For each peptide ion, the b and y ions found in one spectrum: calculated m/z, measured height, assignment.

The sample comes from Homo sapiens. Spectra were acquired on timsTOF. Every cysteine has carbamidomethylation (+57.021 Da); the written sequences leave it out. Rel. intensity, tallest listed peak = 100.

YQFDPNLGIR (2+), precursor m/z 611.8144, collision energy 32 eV
292.129 ... 53 b2
345.224 ... 58 y3
458.309 ... 15 y4
554.225 ... 22 b4
572.352 ... 42 y5
669.404 ... 84 y6
784.431 ... 37 y7
878.404 ... 15 b7
931.500 ... 100 y8
1048.510 ... 17 b9
1059.558 ... 19 y9

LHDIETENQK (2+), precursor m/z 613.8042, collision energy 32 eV
251.150 ... 30 b2
275.171 ... 41 y2
366.177 ... 100 b3
389.214 ... 48 y3
479.261 ... 27 b4
518.257 ... 22 y4
608.304 ... 38 b5
619.305 ... 45 y5
709.352 ... 23 b6
748.347 ... 28 y6
838.394 ... 23 b7
861.431 ... 20 y7
952.437 ... 18 b8
976.458 ... 38 y8
1080.496 ... 17 b9
1113.517 ... 30 y9

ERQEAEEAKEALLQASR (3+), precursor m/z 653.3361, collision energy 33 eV
287.669 ... 36 y5++
333.188 ... 18 y3
344.211 ... 47 y6++
436.691 ... 9 b7++
461.247 ... 52 y4
472.209 ... 16 b8++
508.298 ... 72 y9++
536.257 ... 48 b9++
543.252 ... 19 b4
543.817 ... 77 y10++
574.331 ... 38 y5
600.778 ... 91 b10++
608.338 ... 32 y11++
614.289 ... 20 b5
636.297 ... 61 b11++
687.415 ... 91 y6
692.839 ... 35 b12++
708.378 ... 26 y13++
743.332 ... 62 b6
749.381 ... 32 b13++
758.452 ... 96 y7
772.899 ... 29 y14++
813.410 ... 34 b14++
836.929 ... 32 y15++
848.929 ... 38 b15++
872.374 ... 50 b7
887.495 ... 100 y8
892.445 ... 20 b16++
943.412 ... 62 b8
1015.589 ... 14 y9
1071.506 ... 13 b9
1086.627 ... 20 y10
1200.549 ... 11 b10

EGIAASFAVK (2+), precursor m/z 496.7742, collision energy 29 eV
246.181 ... 13 y2
300.155 ... 8 b3
317.218 ... 11 y3
442.230 ... 6 b5
464.287 ... 11 y4
529.262 ... 4 b6
551.319 ... 24 y5
622.356 ... 40 y6
693.393 ... 100 y7
806.477 ... 23 y8
863.499 ... 6 y9

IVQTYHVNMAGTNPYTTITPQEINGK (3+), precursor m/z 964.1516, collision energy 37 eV
213.160 ... 9 b2
318.177 ... 15 y3
341.218 ... 9 b3
393.211 ... 15 y7++
431.261 ... 14 y4
442.266 ... 9 b4
443.735 ... 13 y8++
478.253 ... 14 b8++
500.277 ... 14 y9++
550.801 ... 13 y10++
560.304 ... 12 y5
579.292 ... 19 b10++
601.325 ... 21 y11++
605.329 ... 4 b5
607.803 ... 17 b11++
658.327 ... 16 b12++
688.362 ... 6 y6
715.348 ... 29 b13++
731.383 ... 45 y13++
742.388 ... 9 b6
763.875 ... 10 b14++
785.415 ... 42 y7
788.404 ... 16 y14++
841.457 ... 12 b7
845.406 ... 18 b15++
867.439 ... 14 y16++
886.463 ... 100 y8
895.930 ... 25 b16++
902.957 ... 14 y17++
946.454 ... 12 b17++
955.500 ... 8 b8
968.478 ... 12 y18++
999.547 ... 6 y9
1002.996 ... 5 b18++
1025.499 ... 4 y19++
1053.520 ... 37 b19++
1075.033 ... 11 y20++
1086.540 ... 8 b9
1100.595 ... 28 y10
1143.563 ... 7 y21++
1157.577 ... 10 b10
1166.076 ... 7 b21++
1201.642 ... 17 y11
1214.599 ... 5 b11
1225.094 ... 19 y22++
1230.597 ... 13 b22++
1275.618 ... 11 y23++
1287.139 ... 8 b23++
1315.646 ... 11 b12
1339.648 ... 8 y24++
1344.160 ... 15 b24++
1364.706 ... 11 y12
1429.689 ... 22 b13
1461.758 ... 10 y13
1689.805 ... 10 b15

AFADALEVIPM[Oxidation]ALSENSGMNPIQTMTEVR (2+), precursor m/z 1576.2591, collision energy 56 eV
274.187 ... 100 y2
403.230 ... 66 y3
589.298 ... 76 b6
718.341 ... 43 b7
736.366 ... 49 y6
817.409 ... 97 b8
864.424 ... 30 y7
930.493 ... 45 b9
1188.604 ... 19 y10
1358.702 ... 37 b13
1376.666 ... 42 y12
1445.734 ... 59 b14
1577.741 ... 68 y14

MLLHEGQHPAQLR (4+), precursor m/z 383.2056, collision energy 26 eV
292.679 ... 66 y5++
416.262 ... 47 y3
487.299 ... 100 y4
584.352 ... 64 y5
586.800 ... 45 y10++
678.348 ... 36 b12++
681.339 ... 30 b6
721.410 ... 33 y6
849.469 ... 36 y7
906.490 ... 28 y8
1035.533 ... 21 y9

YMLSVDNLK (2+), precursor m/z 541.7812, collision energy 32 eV
295.111 ... 38 b2
374.240 ... 47 y3
489.267 ... 40 y4
495.227 ... 42 b4
588.335 ... 24 y5
675.367 ... 62 y6
788.451 ... 100 y7
919.492 ... 29 y8

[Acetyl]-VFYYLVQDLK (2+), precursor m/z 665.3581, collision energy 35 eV
260.197 ... 41 y2
289.155 ... 74 b2
375.224 ... 28 y3
452.218 ... 30 b3
503.282 ... 33 y4
602.351 ... 100 y5
615.281 ... 35 b4
715.435 ... 30 y6
728.365 ... 28 b5
878.498 ... 72 y7
1041.562 ... 31 y8
1188.630 ... 33 y9